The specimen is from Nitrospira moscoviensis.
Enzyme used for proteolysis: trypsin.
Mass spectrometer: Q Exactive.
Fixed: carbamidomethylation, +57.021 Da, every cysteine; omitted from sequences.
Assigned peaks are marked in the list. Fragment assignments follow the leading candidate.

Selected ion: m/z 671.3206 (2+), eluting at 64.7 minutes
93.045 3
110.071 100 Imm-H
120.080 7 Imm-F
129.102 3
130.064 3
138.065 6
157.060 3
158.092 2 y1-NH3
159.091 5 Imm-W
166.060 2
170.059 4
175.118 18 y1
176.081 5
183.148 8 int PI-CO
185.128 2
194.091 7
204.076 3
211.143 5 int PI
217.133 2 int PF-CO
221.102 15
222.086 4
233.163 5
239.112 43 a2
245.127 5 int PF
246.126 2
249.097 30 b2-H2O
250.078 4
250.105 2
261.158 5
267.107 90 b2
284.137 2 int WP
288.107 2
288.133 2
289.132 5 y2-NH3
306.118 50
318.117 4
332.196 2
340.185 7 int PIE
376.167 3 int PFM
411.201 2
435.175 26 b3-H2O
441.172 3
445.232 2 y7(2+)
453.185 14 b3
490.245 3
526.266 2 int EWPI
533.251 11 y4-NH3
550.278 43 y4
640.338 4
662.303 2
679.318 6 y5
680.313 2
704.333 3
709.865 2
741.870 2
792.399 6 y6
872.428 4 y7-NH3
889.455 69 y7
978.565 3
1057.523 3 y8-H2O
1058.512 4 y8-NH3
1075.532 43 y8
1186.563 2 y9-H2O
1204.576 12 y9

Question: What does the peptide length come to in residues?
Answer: Its length is 10 residues.

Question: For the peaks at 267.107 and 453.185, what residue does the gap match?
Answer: The spacing of 186.078 matches tryptophan (W), whose residue mass is 186.079.

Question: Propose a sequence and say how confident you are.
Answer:
#1 HEWPIEPFMR (prob. 0.99)

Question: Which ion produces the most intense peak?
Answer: The peak at m/z 110.071 is the ion Imm-H, which here means the immonium ion of histidine.

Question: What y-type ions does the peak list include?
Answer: y1, y4, y5, y6, y7, y8 and y9.